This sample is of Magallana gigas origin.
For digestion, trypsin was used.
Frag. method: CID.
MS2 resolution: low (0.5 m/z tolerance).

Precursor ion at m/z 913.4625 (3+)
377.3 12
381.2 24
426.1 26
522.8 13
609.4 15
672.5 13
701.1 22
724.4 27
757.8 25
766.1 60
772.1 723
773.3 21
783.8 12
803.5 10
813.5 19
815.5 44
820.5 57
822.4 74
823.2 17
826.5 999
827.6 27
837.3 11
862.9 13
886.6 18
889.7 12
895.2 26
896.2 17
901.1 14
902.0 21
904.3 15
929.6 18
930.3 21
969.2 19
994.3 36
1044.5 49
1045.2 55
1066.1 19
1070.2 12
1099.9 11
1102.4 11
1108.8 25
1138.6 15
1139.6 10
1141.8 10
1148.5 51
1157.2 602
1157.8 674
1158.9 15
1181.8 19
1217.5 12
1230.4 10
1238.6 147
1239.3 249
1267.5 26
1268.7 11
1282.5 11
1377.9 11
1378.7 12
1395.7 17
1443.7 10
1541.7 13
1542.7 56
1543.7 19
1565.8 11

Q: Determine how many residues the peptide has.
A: 23 residues long.

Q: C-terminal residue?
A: Arginine, written R.

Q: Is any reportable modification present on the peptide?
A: None.

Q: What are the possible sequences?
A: YVYPQTESQEIGWITKPLIDSDR
Estimated probability: 99%

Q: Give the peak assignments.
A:
ion	m/z
y7+	815.5
y13++	757.8
y14++	822.4
y17++	994.3
y19++	1108.8
y20++	1157.2
y20+++	772.1
y21++	1238.6
y21+++	826.5
b3+	426.1

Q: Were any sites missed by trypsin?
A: Zero.

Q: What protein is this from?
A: Protein FAM183A (CGI_10001933, K1PUK5), residues 84 to 106.